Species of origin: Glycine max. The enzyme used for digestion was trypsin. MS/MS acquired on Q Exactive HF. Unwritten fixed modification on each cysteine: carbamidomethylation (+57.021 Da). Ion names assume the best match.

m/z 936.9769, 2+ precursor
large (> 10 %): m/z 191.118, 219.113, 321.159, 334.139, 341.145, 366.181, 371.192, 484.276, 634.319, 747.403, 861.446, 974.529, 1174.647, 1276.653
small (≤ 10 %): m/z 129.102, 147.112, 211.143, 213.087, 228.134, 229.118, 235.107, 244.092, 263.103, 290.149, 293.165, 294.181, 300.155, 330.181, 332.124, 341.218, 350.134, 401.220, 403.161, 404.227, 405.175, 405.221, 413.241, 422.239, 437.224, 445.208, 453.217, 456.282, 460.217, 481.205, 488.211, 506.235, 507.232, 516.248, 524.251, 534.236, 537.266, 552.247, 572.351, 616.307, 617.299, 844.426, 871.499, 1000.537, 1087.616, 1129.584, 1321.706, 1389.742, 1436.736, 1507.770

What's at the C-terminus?
Residue: lysine (K).

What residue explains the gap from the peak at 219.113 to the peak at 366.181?
With a residue mass of 147.068, phenylalanine (F) matches the gap of 147.068.

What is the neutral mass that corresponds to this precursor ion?
1871.939 Da = 2 × (m/z − 1.00728).

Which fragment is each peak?
y1 +K: 147.112
y2 +F: 294.181
y3 +Q: 422.239
y4 +D: 537.266
y5 +P: 634.319
y6 +L: 747.403
y7 +N: 861.446
y8 +L: 974.529
y9 +L: 1087.616
y10 +S: 1174.647
y11 +F: 1321.706
y12 +D: 1436.736
y13 +A: 1507.770
b2 +FA: 219.113
b3 +F: 366.181
b5 +AD: 552.247
y1-H2O: 129.102
y3-H2O: 404.227
y5-H2O: 616.307
y5-NH3: 617.299
y7-NH3: 844.426
b5-H2O: 534.236
a2: 191.118
a5: 524.251
int. LP: 211.143
int. PD: 213.087
int. LN: 228.134
int. FS: 235.107
int. DQ: 244.092
int. DF: 263.103
int. AFA: 290.149
int. DFS-H2O: 332.124
int. FAD: 334.139
int. PDQ: 341.145
int. LLN: 341.218
int. DFS: 350.134
int. AFAD: 405.175
int. FADF: 481.205
int. PDQF: 488.211

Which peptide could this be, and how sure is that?
FAFADFSLLNLPDQFK
Assignment confidence: confident
Other possibilities: -
Looks chimeric with: AALDLIFEEGLENVIAR (2+), giving b4 371.192, b5 484.276, y5 572.351, y8 871.499, y9 1000.537, y10 1129.584, y11 1276.653, y12 1389.742